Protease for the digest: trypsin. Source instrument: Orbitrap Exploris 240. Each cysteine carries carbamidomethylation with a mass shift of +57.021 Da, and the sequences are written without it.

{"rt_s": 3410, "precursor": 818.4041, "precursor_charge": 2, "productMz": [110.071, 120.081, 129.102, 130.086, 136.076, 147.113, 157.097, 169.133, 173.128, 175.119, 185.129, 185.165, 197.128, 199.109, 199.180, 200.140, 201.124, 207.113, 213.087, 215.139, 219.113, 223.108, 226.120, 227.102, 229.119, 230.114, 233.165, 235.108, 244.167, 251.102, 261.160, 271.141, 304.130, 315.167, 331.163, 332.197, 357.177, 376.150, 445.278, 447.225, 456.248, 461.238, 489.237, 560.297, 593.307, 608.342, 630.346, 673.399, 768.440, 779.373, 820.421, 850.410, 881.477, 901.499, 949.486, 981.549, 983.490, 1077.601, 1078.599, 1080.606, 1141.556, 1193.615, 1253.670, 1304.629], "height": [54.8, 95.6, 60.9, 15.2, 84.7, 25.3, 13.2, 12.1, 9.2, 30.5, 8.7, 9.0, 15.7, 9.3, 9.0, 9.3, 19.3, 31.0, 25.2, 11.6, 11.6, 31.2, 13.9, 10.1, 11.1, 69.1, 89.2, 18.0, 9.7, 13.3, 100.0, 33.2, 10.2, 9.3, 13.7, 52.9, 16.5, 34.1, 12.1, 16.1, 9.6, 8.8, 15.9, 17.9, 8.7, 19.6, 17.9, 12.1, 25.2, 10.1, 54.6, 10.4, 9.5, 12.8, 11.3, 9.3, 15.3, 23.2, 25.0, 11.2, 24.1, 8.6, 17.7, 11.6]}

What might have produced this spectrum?
LFAYGTYPDYIANK (prob. 95%)

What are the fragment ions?
120.081 immonium F; 129.102 y1-H2O; 130.086 y1-NH3; 136.076 immonium Y; 147.113 y1; 185.129 internal IA; 207.113 internal AY-CO; 213.087 internal PD; 219.113 internal FA; 233.165 a2; 235.108 internal AY; 261.160 b2; 315.167 y3-NH3; 332.197 b3; 376.150 internal YPD; 445.278 y4; 489.237 internal PDYI; 608.342 y5; 820.421 y7; 983.490 y8; 1141.556 y10; 1304.629 b11

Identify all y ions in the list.
y1, y4, y5, y7, y8 and y10.

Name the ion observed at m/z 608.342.
For m/z 608.342, the assignment is y5: the last 5 residues (YIANK), charge 1+.

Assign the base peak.
That peak, m/z 261.160, is b2: the first 2 residues (LF), charge 1+.

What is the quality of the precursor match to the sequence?
Error in ppm: -2.7 (calculated m/z 818.4063).